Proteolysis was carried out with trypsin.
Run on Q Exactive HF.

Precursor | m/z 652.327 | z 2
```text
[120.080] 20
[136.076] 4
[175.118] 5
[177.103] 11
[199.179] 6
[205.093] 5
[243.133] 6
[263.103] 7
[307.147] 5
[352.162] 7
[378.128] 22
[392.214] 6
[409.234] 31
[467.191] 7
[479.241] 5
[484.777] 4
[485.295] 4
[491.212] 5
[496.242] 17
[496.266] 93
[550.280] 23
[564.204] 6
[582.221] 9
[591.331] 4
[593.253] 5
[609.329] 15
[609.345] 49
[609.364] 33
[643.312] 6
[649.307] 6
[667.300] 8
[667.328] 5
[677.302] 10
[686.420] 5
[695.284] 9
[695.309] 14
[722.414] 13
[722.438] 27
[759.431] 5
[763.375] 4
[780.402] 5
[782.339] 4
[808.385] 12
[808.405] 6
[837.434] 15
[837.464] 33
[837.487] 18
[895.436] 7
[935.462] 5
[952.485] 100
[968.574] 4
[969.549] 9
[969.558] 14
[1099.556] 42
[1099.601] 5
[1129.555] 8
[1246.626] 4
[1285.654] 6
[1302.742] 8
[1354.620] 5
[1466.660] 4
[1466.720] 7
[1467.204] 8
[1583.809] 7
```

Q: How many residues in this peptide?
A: 11 amino acid residues.

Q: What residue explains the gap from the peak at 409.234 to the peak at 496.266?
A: The spacing of 87.032 matches serine (S), whose residue mass is 87.032.

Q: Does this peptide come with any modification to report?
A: Nope.

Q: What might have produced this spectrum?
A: GFFDDLISPHR
Assignment confidence: almost certain

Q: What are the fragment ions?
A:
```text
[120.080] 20 Imm-F
[136.076] 4 ?
[175.118] 5 y1
[177.103] 11 a2
[199.179] 6 ?
[205.093] 5 ?
[243.133] 6 ?
[263.103] 7 int FD
[307.147] 5 ?
[352.162] 7 b3
[378.128] 22 int FDD
[392.214] 6 ?
[409.234] 31 y3
[467.191] 7 b4
[479.241] 5 y4-17
[484.777] 4 ?
[485.295] 4 ?
[491.212] 5 int FDDL
[496.242] 17 ?
[496.266] 93 y4
[550.280] 23 y9^2+
[564.204] 6 b5-18
[582.221] 9 b5
[591.331] 4 y5-18
[593.253] 5 ?
[609.329] 15 ?
[609.345] 49 y5
[609.364] 33 ?
[643.312] 6 precursor-18^2+
[649.307] 6 ?
[667.300] 8 ?
[667.328] 5 ?
[677.302] 10 b6-18
[686.420] 5 ?
[695.284] 9 ?
[695.309] 14 b6
[722.414] 13 ?
[722.438] 27 y6
[759.431] 5 ?
[763.375] 4 ?
[780.402] 5 ?
[782.339] 4 ?
[808.385] 12 b7
[808.405] 6 ?
[837.434] 15 ?
[837.464] 33 y7
[837.487] 18 ?
[895.436] 7 b8
[935.462] 5 y8-17
[952.485] 100 y8
[968.574] 4 ?
[969.549] 9 ?
[969.558] 14 ?
[1099.556] 42 y9
[1099.601] 5 ?
[1129.555] 8 ?
[1246.626] 4 y10
[1285.654] 6 ?
[1302.742] 8 ?
[1354.620] 5 ?
[1466.660] 4 ?
[1466.720] 7 ?
[1467.204] 8 ?
[1583.809] 7 ?
```

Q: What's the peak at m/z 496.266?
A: It is y4 at m/z 496.266: the last 4 residues (SPHR), charge 1+.